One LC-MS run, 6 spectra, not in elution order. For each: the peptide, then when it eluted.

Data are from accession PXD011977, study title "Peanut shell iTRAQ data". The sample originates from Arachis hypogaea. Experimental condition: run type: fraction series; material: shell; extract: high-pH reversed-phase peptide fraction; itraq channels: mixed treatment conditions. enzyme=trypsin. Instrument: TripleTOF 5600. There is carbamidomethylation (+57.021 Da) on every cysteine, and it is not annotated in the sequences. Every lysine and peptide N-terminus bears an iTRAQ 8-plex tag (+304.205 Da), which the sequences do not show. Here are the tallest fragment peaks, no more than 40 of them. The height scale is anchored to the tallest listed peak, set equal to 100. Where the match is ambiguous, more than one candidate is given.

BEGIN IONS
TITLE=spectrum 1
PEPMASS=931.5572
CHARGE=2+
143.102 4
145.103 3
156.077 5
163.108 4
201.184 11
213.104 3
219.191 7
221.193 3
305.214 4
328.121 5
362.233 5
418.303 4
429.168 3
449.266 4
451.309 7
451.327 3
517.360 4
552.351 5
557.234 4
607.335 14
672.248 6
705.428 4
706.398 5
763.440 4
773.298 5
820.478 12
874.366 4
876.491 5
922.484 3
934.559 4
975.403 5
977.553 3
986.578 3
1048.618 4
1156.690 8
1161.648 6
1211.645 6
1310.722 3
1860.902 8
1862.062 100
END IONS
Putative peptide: GSSAVGLTAYVTK
Match confidence: 0.99
Assignments:
305.214 intact tag
362.233 b1
449.266 b2
607.335 b4
706.398 b5
977.553 b8
986.578 y6
1156.690 y8
1211.645 b10
1310.722 b11
Retention time: 20.4 min

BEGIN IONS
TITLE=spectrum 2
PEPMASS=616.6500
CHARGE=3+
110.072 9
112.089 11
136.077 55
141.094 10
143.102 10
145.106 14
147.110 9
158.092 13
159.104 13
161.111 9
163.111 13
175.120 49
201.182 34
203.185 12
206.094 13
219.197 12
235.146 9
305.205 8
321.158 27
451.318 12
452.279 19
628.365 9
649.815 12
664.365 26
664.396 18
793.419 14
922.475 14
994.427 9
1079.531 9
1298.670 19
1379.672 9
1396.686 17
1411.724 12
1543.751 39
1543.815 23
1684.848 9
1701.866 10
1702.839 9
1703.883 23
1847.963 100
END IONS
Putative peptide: FGFNREEGGIVYR
Match confidence: 0.99
Assignments:
136.077 imm Y
158.092 y1-17
175.120 y1
321.158 y2-17
452.279 b1
628.365 a3
649.815 b9^2
664.365 y6
793.419 y7
922.475 y8
1379.672 y12-17
1396.686 y12
1411.724 b10
1847.963 parent
Retention time: 19.0 min

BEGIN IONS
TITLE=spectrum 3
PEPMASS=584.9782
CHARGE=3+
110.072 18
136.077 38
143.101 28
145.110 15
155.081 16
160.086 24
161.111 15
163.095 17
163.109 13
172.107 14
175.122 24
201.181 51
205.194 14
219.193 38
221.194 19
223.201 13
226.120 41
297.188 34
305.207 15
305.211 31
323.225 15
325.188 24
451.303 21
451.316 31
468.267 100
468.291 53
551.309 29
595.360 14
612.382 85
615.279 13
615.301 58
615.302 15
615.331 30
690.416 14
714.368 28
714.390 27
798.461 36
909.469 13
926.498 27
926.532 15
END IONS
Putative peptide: YM[+15.9949]VIQGEPGAVIR
Match confidence: 0.99
Assignments:
136.077 imm Y
175.122 y1
226.120 PGA internal
305.211 intact tag
325.188 PGAV internal
468.267 b1
551.309 b2-64
595.360 y6-17
612.382 y6
615.302 b2
714.390 b3
798.461 y8
909.469 y9-17
926.498 y9
Retention time: 20.9 min

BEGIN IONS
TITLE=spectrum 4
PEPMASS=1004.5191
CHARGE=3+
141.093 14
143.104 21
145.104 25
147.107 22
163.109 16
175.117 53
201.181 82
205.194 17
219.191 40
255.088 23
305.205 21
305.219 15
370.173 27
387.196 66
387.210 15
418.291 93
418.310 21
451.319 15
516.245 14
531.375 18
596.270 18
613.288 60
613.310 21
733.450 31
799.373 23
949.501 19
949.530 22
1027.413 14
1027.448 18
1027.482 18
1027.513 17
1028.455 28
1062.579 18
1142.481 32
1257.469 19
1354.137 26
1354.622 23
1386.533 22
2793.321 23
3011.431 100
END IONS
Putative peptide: IISDSEIMKEDDNNWPEPDR
Match confidence: 0.99
Assignments:
175.117 y1
370.173 y3-17
387.196 y3
418.291 b1
516.245 y4
531.375 b2
596.270 y5-17
613.288 y5
733.450 b4
799.373 y6
949.501 b6
1027.448 y8
1062.579 b7
1142.481 y9
1386.533 y11
Retention time: 29.3 min

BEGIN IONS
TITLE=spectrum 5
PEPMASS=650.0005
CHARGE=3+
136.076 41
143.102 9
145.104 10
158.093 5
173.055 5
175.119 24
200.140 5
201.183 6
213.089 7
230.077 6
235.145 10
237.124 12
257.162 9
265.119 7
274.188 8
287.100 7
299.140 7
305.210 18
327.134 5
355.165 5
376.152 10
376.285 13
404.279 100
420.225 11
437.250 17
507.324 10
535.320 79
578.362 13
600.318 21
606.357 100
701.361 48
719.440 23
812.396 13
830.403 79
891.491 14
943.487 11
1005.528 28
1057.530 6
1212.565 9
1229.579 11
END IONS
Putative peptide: VMAIGDNIETYYVR
Match confidence: 0.99
Assignments:
136.076 imm Y
158.093 y1-17
173.055 GD internal
175.119 y1
230.077 DN internal
237.124 TY-28 internal
257.162 y2-17
265.119 TY internal
274.188 y2
287.100 GDN internal
299.140 YY-28 internal
305.210 intact tag
327.134 YY internal
376.285 a1
404.279 b1
420.225 y3-17
437.250 y3
507.324 a2
535.320 b2
578.362 a3
600.318 y4
606.357 b3
701.361 y5
719.440 b4
812.396 y6-18
830.403 y6
891.491 b6
943.487 y7
1005.528 b7
1057.530 y8
1212.565 y10-17
1229.579 y10
Retention time: 43.4 min

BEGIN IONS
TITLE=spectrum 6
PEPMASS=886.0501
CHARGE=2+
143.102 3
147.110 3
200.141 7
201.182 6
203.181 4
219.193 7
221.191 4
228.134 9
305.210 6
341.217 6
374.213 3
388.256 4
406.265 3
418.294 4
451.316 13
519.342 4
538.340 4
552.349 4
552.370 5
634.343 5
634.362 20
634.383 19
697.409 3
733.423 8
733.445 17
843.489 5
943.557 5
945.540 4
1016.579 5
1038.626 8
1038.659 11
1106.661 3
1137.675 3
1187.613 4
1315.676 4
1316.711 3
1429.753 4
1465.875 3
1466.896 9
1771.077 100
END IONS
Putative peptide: TLDVPIYITK
Match confidence: 0.99
Assignments:
374.213 PIY internal
406.265 b1
451.316 y1
519.342 b2
552.370 y2
634.362 b3
733.445 b4
1038.659 y6
1106.661 b7
Retention time: 29.5 min